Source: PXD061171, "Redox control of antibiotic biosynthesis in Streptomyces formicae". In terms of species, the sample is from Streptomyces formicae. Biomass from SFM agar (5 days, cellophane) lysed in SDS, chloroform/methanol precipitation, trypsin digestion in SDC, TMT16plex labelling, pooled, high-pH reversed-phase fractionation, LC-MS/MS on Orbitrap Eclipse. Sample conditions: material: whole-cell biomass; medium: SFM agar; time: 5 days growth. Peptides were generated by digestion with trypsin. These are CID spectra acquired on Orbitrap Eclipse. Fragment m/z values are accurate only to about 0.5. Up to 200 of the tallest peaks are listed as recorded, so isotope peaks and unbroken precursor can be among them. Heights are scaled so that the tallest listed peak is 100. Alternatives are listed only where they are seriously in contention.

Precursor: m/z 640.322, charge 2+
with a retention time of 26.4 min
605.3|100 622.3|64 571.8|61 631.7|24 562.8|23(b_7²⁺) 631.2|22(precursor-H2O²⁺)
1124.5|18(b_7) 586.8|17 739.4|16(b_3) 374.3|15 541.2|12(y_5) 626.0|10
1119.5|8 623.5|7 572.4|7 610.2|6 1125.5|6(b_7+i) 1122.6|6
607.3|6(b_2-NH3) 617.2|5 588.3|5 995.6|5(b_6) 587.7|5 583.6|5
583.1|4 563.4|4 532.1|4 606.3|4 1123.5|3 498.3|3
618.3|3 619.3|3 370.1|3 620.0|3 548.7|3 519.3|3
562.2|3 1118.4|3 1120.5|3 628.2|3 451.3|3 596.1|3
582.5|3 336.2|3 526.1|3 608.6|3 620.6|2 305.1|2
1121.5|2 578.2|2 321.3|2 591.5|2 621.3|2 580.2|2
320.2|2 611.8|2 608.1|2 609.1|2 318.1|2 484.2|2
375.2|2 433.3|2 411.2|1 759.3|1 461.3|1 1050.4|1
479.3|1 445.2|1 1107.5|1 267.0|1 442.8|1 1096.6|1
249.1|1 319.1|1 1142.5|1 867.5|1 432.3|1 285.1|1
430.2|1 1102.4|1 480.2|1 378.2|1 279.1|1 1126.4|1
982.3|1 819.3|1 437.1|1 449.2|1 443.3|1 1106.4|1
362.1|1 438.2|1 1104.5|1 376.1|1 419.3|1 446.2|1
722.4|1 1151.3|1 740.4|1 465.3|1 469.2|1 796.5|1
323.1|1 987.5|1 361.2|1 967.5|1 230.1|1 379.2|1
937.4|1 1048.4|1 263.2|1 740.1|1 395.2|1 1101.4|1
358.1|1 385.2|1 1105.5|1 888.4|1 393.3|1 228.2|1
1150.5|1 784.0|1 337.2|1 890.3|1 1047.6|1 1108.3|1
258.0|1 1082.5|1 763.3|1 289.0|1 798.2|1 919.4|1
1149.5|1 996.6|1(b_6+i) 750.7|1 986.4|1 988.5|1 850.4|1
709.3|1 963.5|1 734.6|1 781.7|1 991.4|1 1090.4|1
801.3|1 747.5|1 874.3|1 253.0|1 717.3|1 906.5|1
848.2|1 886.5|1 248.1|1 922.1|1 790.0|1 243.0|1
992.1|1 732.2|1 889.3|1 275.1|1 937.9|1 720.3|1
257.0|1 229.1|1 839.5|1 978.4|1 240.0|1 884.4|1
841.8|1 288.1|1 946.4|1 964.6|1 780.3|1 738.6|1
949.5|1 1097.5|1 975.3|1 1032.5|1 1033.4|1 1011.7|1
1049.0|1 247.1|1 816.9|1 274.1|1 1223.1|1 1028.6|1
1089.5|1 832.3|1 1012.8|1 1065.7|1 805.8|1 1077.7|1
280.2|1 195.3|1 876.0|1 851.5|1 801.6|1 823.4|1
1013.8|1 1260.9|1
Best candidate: [+304.2071]-RYDGAQEH
P(correct): 0.99
Calculated mass: 1278.6278 Da
Bond coverage: 3 of 7
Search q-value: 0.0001
Source protein: 2,5-dioxovalerate dehydrogenase (KY5_1790c, A0A291Q5J3)
Location: 482-489
Taxon: Streptomyces formicae
Measured neutral mass: 1278.629 Da
Order taken from the database: R1-D3, G4-Q6